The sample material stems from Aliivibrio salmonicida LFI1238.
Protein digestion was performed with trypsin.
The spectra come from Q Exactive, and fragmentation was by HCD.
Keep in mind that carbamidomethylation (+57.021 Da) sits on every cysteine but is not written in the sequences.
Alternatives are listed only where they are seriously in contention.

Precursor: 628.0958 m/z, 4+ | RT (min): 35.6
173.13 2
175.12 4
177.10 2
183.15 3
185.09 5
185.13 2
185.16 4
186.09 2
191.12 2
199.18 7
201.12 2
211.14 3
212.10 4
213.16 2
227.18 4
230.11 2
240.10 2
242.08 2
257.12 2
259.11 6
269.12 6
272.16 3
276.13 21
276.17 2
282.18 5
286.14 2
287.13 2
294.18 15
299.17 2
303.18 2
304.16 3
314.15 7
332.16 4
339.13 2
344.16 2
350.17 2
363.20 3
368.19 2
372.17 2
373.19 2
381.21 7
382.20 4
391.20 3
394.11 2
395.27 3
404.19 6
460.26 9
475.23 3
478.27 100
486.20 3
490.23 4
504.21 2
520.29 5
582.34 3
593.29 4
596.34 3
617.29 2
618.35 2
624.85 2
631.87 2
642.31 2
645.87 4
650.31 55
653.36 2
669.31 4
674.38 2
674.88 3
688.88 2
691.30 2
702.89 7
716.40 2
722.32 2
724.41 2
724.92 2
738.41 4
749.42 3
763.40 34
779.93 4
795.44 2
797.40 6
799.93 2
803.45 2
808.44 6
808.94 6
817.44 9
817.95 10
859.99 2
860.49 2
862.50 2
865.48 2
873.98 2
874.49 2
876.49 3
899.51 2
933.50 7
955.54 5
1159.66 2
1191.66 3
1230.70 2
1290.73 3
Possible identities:
* FQQAGHKPLALVGGATGLIGDPSFK, probability 99%
Elemental formula: C115H181N31O32 | Calculated mass: 2508.3489 Da | Precursor mass error: +2.1 ppm | Explained intensity: 80% | Protein match: Tyrosine--tRNA ligase (tyrS, B6EHW3) | Protein's organism: Aliivibrio salmonicida | Neutral mass: 2508.354 Da | Order not fixed by the main ion series: F1-Q2, G5-H6, P8-A10, F24-K25
Fragment ions:
183.15,internal PL-CO
185.09,internal PS
185.13,internal LA
185.16,internal LV-CO
186.09,internal GGA
199.18,internal LI-CO
211.14,internal PL
212.10,internal GAT-H2O
213.16,internal LV
227.18,internal LI
230.11,internal GAT
257.12,internal QQ
259.11,b2-NH3
272.16,internal TGL
276.13,b2
276.17,y2-H2O
282.18,internal PLA
286.14,internal IGD
287.13,internal GGAT
294.18,y2
314.15,internal PSF-H2O
332.16,internal PSF
363.20,y3-H2O
381.21,y3
382.20,y7++
395.27,internal PLAL
404.19,b3
460.26,y4-H2O
475.23,b4
478.27,y4
593.29,y5
596.34,b11++
645.87,b12++
650.31,y6
669.31,b6
674.38,b13++
674.88,b13++ M+1
702.89,b14++
716.40,y15++
738.41,b15++
763.40,y7
779.93,b16-H2O++
797.40,b7
808.44,b17-H2O++
808.94,b17-H2O++ M+1
817.44,b17++
817.95,b17++ M+1
873.98,b18++
874.49,b18++ M+1
876.49,y8
933.50,y9
1191.66,b11
1290.73,b12